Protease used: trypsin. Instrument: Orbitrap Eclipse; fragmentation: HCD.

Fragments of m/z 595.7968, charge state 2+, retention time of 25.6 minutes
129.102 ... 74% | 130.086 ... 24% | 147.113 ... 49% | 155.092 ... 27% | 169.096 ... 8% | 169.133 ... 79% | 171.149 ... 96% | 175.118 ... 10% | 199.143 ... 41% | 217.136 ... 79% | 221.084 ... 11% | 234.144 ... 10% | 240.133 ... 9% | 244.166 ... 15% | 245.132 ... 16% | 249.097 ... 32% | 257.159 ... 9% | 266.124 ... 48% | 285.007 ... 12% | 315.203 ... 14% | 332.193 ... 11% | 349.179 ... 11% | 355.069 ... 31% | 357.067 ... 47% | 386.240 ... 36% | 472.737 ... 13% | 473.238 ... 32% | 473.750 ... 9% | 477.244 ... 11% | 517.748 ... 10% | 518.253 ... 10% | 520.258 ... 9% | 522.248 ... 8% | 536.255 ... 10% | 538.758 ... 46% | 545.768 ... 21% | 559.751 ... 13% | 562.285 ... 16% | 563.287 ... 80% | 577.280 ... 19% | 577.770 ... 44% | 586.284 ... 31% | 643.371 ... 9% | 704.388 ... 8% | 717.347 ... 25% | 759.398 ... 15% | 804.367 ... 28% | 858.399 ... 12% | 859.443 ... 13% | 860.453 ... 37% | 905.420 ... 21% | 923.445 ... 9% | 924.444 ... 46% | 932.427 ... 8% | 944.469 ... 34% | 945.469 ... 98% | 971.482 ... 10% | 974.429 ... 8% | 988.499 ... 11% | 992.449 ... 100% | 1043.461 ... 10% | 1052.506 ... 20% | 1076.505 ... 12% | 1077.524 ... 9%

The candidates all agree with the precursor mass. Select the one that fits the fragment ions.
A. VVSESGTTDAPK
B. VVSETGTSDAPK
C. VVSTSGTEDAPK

It is C, VVSTSGTEDAPK. The counts of b and y ions that match are 6 for A, 6 for B and 8 for C.

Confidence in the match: firm, 99%
Peaks accounted for: 147.113 (y1), 244.166 (y2), 315.203 (y3), 717.347 (y7), 804.367 (y8), 905.420 (y9), 992.449 (y10), 199.143 (b2), 129.102 (y1-H2O), 130.086 (y1-NH3), 974.429 (y10-H2O), 171.149 (a2)